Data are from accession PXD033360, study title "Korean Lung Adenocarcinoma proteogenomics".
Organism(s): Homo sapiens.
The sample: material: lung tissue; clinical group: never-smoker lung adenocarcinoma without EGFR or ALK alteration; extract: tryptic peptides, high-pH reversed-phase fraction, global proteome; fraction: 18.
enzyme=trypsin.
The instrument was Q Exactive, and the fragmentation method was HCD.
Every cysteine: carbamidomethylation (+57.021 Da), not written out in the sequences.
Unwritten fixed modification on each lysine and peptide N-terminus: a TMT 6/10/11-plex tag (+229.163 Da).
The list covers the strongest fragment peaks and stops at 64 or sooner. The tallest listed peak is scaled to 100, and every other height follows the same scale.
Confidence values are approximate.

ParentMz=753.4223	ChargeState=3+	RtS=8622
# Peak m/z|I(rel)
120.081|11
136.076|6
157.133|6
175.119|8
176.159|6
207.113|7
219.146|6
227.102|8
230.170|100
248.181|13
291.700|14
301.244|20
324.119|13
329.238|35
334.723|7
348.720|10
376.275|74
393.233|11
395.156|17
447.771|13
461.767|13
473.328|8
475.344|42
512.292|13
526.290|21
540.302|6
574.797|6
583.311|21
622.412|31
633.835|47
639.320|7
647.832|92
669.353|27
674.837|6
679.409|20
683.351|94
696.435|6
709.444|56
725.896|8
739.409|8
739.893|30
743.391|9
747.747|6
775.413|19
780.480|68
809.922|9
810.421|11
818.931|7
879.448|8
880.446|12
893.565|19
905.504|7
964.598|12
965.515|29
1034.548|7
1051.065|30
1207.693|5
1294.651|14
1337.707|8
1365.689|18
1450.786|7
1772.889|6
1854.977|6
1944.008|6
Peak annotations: 376.275 y(1) +K, 475.344 y(2) +V, 622.412 y(3) +F, 709.444 y(4) +S, 780.480 y(5) +A, 893.565 y(6) +I, 964.598 y(7) +A, 1207.693 y(9) +NE, 965.515 y(15)^2, 329.238 b(1) +V, 291.700 b(3)^2 +PR, 696.435 b(4) +N, 348.720 b(4)^2, 461.767 b(6)^2 +PE, 526.290 b(7)^2 +E, 583.311 b(8)^2 +N, 1294.651 b(9) +E, 647.832 b(9)^2, 1365.689 b(10) +A, 683.351 b(10)^2, 739.893 b(11)^2 +I, 775.413 b(12)^2 +A, 818.931 b(13)^2 +S, 679.409 b(4)-NH3, 905.504 b(6)-NH3, 1034.548 b(7)-NH3, 574.797 b(8)-NH3^2, 639.320 b(9)-NH3^2, 674.837 b(10)-NH3^2, 809.922 b(13)-H2O^2, 810.421 b(13)-NH3^2, 301.244 a(1), 1337.707 a(10), 747.747 parent-NH3^3, 227.102 int. PE, 120.081 imm. F, 230.170 intact tag
Potential peptides: {"VPRNPEENEAIASFVK": "99%"}
Mods: only the fixed ones | Elemental formula: C95[13C]8H166N24[15N]2O30 | Error: -1.0 ppm | Share of listed intensity explained: 75% | Backbone bonds with an ion: 13 of 15 | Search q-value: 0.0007 | Neutral mass: 2257.245 Da | Peptide ends: one end was not made by the enzyme